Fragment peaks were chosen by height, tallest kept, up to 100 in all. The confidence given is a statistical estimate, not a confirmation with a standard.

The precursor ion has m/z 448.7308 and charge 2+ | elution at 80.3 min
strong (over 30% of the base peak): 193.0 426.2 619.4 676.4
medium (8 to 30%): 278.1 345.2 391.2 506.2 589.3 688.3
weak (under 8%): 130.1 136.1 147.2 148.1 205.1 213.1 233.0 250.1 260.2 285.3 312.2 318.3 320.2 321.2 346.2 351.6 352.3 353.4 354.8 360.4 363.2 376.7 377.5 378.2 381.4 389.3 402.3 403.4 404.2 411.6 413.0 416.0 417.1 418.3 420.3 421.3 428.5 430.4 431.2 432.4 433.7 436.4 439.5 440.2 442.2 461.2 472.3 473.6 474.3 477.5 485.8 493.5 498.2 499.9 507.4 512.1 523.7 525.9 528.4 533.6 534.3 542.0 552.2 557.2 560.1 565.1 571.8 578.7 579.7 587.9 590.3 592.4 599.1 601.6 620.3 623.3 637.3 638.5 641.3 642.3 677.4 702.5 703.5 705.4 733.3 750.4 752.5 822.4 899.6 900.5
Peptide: [+57.0215]-YGLDMLK
Conf.: 0.65
Alternatives: none
Neutral mass: 895.447 Da
Annotation: {"147.2": "y_1", "260.2": "y_2", "619.4": "y_5", "676.4": "y_6", "278.1": "b_2", "637.3": "b_5", "750.4": "b_6", "193.0": "a_1", "250.1": "a_2", "391.2": "y_3 or b_3", "506.2": "y_4 or b_4", "136.1": "immonium Y", "620.3": "y_5 isotope", "677.4": "y_6 isotope"}

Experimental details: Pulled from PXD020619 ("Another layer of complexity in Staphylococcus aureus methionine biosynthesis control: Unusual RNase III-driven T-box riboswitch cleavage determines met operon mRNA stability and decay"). Organism of origin: Staphylococcus aureus subsp. aureus str. Newman. Sample conditions: strain: Newman; material: cells; medium: chemically defined medium without methionine; treatment: methionine addition after methionine deprivation; dose: 10 mM methionine; time: 60 min after methionine addition; method: Orbitrap Elite, label-free. Proteolysis was carried out with trypsin. The spectra were recorded with CID fragmentation. Fragment masses are of low resolution, good to about 0.5 m/z.